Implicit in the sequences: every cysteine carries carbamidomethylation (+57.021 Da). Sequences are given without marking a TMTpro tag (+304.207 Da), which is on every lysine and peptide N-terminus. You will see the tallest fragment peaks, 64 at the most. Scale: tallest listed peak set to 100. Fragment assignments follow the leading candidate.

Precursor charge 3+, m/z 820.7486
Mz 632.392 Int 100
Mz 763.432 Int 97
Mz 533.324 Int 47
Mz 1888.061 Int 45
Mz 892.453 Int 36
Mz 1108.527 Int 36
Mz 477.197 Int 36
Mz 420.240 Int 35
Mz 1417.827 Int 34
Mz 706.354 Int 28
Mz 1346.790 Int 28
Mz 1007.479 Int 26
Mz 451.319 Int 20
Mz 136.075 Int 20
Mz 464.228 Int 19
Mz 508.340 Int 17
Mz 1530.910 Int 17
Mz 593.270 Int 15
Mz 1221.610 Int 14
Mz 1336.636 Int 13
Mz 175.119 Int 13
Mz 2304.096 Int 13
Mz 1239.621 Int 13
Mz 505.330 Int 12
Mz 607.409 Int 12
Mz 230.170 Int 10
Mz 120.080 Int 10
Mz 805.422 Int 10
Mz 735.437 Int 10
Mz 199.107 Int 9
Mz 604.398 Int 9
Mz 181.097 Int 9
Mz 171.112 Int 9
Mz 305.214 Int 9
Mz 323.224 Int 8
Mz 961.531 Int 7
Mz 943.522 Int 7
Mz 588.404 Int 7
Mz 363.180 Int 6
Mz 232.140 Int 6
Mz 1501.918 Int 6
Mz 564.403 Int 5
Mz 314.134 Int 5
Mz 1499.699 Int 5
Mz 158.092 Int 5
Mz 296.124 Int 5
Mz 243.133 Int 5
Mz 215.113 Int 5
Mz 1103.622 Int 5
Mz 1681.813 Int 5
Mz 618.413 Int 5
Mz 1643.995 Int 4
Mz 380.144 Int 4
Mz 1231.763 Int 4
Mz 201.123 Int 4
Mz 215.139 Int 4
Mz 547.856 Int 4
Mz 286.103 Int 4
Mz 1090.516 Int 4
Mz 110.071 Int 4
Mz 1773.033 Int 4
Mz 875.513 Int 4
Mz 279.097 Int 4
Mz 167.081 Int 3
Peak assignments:
m/z 175.12: y1
m/z 232.14: y2
m/z 363.18: y3
m/z 464.23: y4
m/z 593.27: y5
m/z 706.35: y6
m/z 805.42: y7
m/z 892.45: y8
m/z 1007.48: y9
m/z 1108.53: y10
m/z 1221.61: y11
m/z 1336.64: y12
m/z 1499.70: y13
m/z 420.24: b1
m/z 533.32: b2
m/z 632.39: b3
m/z 763.43: b4
m/z 961.53: b6
m/z 1239.62: b8
m/z 158.09: y1-NH3
m/z 215.11: y2-NH3
m/z 1090.52: y10-H2O
m/z 943.52: b6-H2O
m/z 505.33: a2
m/z 604.40: a3
m/z 735.44: a4
m/z 171.11: internal PT-CO
m/z 181.10: internal PT-H2O
m/z 199.11: internal PT
m/z 215.14: internal LT
m/z 243.13: internal LE
m/z 279.10: internal YD
m/z 380.14: internal TYD
m/z 477.20: internal PTYD
m/z 136.08: Y immonium
m/z 305.21: intact tag
Candidates:
* DIVMPTYDLTDSVLETMGR, 0.99
Chemical formula: C100[13C]7H175N23[15N]2O36S2; Calculated mass: 2459.2249 Da; Precursor mass error: -0.4 ppm; Intensity explained: 70%; Bonds covered: 17 of 18; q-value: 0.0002; Protein's organism: Mus musculus

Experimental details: The sample was prepared from Mus musculus. Experimental condition: material: chondrocytes; extract: total protein (unenriched); fraction: 02. Peptides were produced with trypsin as the protease. The data come from Orbitrap Fusion Lumos.